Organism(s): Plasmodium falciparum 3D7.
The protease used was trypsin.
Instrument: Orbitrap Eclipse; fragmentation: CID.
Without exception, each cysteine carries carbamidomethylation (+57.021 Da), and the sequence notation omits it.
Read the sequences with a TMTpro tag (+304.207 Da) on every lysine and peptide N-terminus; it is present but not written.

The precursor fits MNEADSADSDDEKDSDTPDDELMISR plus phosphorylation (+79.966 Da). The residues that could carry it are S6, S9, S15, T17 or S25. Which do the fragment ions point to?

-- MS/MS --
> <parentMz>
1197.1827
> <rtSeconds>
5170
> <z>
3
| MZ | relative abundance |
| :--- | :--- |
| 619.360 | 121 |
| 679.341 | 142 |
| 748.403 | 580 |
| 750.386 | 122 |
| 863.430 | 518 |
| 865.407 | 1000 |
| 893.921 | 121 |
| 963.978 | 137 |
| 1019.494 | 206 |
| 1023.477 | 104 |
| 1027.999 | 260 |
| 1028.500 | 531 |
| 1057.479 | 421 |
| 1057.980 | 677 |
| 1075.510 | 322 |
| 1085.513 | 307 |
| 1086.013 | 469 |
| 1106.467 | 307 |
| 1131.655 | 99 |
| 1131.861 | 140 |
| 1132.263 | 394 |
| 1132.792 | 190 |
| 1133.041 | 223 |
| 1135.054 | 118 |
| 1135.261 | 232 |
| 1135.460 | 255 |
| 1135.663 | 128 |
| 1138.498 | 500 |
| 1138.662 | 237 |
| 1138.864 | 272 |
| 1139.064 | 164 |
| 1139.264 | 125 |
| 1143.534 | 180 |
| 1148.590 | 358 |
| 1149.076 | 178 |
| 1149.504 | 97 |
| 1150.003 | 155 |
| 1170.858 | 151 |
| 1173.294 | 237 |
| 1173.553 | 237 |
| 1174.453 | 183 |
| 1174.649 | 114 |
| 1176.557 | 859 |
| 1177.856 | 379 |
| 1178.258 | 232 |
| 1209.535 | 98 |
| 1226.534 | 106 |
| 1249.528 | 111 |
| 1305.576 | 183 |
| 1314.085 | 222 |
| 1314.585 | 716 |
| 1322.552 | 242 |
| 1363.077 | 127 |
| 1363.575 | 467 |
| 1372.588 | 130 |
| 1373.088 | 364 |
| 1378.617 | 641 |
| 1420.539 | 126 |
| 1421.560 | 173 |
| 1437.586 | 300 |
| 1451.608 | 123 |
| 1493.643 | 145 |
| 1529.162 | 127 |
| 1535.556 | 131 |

Evidence: b7+ at 1023.477, b8+ at 1138.498 and y18++ at 1226.534. Fits S9. Does not fit S6. The ion evidence from y16++ at 1085.513, b14++ at 1106.467 and y12+ at 1378.617 matches a modified S9 and not a modification on S15. The observation of b14++ at 1106.467, y10+ at 1176.557 and y12+ at 1378.617 is consistent with S9 and inconsistent with T17. The modification is on S9: MNEADSADS(ph)DDEKDSDTPDDELMISR.

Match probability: 98%
Interpreted peaks:
mz,ion
619.360,y5+
679.341,b3+
748.403,y6+
863.430,y7+
865.407,b5+
1019.494,y15-NH3++
1023.477,b7+
1027.999,y15++
1028.500,y15++ isotope
1075.510,y9+
1085.513,y16++
1086.013,y16++ isotope
1106.467,b14++
1138.498,b8+
1176.557,y10+
1226.534,y18++
1314.085,y21-H3PO4++
1322.552,b10-H3PO4+
1363.077,y21++
1372.588,b20-H3PO4++
1373.088,b20-H3PO4++ isotope
1378.617,y12+
1420.539,b10+
1437.586,b11-H3PO4+
1493.643,y13+
1535.556,b11+